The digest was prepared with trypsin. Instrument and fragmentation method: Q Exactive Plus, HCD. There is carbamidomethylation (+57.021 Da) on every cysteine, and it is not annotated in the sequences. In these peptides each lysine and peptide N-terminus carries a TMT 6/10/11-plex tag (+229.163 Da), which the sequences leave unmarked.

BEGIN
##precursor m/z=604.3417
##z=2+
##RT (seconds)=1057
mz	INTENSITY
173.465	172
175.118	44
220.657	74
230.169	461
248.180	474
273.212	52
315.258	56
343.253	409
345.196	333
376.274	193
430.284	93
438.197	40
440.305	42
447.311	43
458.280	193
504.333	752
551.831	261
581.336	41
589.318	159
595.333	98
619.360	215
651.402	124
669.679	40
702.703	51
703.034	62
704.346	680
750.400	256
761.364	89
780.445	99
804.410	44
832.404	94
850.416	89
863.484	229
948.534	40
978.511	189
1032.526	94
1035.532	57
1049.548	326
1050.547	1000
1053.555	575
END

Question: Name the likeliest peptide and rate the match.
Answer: DLMDGAK
Match probability: 99%
Next best: none in contention

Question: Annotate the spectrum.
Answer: 230.169 is tag ion; 345.196 is b_1; 376.274 is y_1; 430.284 is a_2; 447.311 is y_2; 458.280 is b_2; 504.333 is y_3; 589.318 is b_3; 595.333 is precursor-H2O(2+); 619.360 is y_4; 704.346 is b_4; 750.400 is y_5; 761.364 is b_5; 804.410 is a_6; 832.404 is b_6; 863.484 is y_6

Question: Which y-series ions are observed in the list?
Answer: y1, y2, y3, y4, y5 and y6.

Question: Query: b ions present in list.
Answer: b1, b2, b3, b4, b5 and b6.